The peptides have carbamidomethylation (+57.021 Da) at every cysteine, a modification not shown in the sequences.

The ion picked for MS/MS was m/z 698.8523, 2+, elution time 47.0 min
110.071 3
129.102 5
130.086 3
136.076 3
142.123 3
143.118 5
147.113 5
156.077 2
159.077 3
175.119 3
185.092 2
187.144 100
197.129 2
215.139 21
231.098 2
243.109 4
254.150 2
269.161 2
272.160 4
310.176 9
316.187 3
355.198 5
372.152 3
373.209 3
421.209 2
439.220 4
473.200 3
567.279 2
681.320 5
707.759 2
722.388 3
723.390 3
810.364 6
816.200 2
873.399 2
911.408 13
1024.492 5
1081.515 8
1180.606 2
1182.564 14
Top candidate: TITGLTENQEYK
Reliability: very strong
Elemental formula: C60H97N15O23 | Share of listed intensity explained: 88% | Order taken from the database: T1-I2
Peak identities: 129.102 y1-H2O, 130.086 y1-NH3, 136.076 Y immonium, 147.113 y1, 159.077 internal-TG, 187.144 a2, 197.129 b2-H2O, 215.139 b2, 231.098 internal-TE, 243.109 internal-NQ, 254.150 internal-ITG-H2O, 272.160 internal-ITG, 310.176 y2, 316.187 b3, 355.198 b4-H2O, 372.152 internal-ENQ, 373.209 b4, 421.209 y3-H2O, 439.220 y3, 473.200 internal-TENQ, 567.279 y4, 681.320 y5, 810.364 y6, 911.408 y7, 1024.492 y8, 1081.515 y9, 1182.564 y10

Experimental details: Sample source (organism): Homo sapiens. Experimental condition: clinical group: histologically normal; time: adult; material: heart; extract: basic reversed-phase peptide fractionation; method: basic reversed-phase fractionation, LTQ Orbitrap Elite; fraction: 13. The method of fragmentation was HCD.